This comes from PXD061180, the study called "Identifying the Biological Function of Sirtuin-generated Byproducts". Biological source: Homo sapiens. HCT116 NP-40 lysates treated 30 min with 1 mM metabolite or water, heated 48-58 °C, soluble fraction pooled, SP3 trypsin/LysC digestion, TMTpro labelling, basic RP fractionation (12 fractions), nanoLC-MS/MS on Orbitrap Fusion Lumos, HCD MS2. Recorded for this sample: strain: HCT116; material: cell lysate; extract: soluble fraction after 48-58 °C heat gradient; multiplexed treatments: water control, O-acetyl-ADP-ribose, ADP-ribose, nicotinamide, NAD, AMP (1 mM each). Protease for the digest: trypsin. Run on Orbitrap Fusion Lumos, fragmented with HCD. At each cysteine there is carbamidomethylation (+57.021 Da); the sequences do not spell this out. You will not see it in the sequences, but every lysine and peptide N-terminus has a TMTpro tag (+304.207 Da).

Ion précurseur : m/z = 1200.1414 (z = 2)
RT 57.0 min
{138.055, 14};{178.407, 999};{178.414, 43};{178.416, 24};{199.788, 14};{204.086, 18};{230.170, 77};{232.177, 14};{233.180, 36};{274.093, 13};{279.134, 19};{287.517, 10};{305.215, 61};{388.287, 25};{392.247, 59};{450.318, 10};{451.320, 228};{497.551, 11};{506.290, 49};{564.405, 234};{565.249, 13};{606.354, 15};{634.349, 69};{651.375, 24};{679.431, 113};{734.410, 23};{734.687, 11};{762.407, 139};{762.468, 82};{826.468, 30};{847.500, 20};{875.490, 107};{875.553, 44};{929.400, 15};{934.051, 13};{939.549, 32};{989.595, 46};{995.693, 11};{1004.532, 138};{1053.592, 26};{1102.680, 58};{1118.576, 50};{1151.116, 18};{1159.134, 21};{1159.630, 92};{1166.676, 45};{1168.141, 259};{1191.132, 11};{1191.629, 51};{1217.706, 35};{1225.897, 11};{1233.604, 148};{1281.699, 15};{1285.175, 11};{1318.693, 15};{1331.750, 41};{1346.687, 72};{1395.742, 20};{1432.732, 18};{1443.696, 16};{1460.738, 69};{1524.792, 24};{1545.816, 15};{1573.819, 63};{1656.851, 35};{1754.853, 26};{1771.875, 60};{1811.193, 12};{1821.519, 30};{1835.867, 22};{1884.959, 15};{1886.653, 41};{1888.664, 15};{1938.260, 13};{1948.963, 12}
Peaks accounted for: tag ion 305.215 | b1 392.247 | y1 451.320 | b2 506.290 | y2 564.405 | a3 606.354 | b3 634.349 | y3 679.431 | a4 734.410 | b4 762.407 | y4-CH4SO 762.468 | y4 826.468 | a5 847.500 | b5 875.490 | y5-CH4SO 875.553 | y5 939.549 | y6-CH4SO 989.595 | b6 1004.532 | y6 1053.592 | y7-CH4SO 1102.680 | b7 1118.576 | y7 1166.676 | precursor-CH4SO²⁺ 1168.141 | precursor-H2O²⁺ 1191.132 | precursor-NH3²⁺ 1191.629 | y8-CH4SO 1217.706 | b8 1233.604 | y8 1281.699 | a9 1318.693 | y9-CH4SO 1331.750 | b9 1346.687 | y9 1395.742 | a10 1432.732 | b10-NH3 1443.696 | b10 1460.738 | y10 1524.792 | a11 1545.816 | b11 1573.819 | b12-CH4SO 1656.851 | b13-CH4SO 1771.875 | b13 1835.867 | b14-CH4SO 1884.959 | b14 1948.963
Peptide call: SNQQLENDLNLM(ox)DIK
ID confidence: confident, 99%
Alternatives: none close
Modified residues: oxidation on M12 | Mass error: +1.0 ppm | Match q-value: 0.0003 | Protein: Ras GTPase-activating-like protein IQGAP1 (IQGAP1, P46940) | Position in protein: 902-916 | Taxon: Homo sapiens | Precursor neutral mass: 2398.268 Da | Order not fixed by the main ion series: none